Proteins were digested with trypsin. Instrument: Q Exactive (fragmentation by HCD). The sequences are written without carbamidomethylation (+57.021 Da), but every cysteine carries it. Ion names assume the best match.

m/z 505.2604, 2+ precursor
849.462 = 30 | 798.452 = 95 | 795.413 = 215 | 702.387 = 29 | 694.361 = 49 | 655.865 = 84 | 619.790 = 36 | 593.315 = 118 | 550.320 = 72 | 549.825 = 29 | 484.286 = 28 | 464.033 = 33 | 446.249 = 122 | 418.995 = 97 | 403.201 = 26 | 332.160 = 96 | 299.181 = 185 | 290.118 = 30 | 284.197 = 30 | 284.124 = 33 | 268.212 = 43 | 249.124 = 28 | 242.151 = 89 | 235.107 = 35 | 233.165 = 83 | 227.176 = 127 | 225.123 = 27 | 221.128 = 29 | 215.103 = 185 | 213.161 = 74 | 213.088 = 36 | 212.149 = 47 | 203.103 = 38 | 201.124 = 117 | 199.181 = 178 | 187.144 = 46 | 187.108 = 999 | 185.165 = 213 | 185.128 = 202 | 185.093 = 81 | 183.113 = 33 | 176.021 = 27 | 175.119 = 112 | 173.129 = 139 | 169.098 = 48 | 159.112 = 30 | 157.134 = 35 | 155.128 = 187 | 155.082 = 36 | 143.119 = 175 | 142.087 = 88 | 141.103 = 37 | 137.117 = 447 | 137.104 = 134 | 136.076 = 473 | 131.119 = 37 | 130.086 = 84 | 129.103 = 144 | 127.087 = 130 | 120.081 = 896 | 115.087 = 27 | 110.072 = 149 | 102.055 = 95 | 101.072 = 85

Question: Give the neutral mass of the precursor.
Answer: 1008.506 Da, found by subtracting 1.00728 from the m/z and multiplying the difference by 2.

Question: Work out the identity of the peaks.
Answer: 155.13 (y1 +K[Label:13C(6)15N(2)]) | 212.15 (y2 +G) | 299.18 (y3 +S) | 446.25 (y4 +F) | 593.32 (y5 +F) | 694.36 (y6 +T) | 795.41 (y7 +T) | 215.10 (b2 +DV) | 137.12 (y1-H2O) | 187.11 (a2) | 120.08 (immonium F)

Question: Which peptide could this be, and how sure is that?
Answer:
- DVTTFFSGK[Label:13C(6)15N(2)] | 0.99

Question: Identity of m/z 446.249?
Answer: The ion y4 accounts for m/z 446.249: the last 4 residues (FSGK), charge 1+.